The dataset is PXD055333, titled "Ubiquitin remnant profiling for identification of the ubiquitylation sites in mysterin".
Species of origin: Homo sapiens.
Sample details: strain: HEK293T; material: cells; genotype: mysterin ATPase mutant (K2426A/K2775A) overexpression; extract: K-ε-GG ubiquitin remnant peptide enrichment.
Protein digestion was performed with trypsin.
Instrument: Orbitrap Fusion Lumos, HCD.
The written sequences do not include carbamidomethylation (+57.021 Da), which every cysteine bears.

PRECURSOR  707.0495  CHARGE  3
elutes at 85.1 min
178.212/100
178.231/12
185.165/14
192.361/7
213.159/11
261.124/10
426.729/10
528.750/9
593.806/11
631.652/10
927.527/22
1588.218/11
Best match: IVEPYVTWGFPNLK[GG]SVR
Confidence: 60%
Close rivals: none of these (prob. 40%)
Fragment matches: 185.165 a2; 213.159 b2; 927.527 y7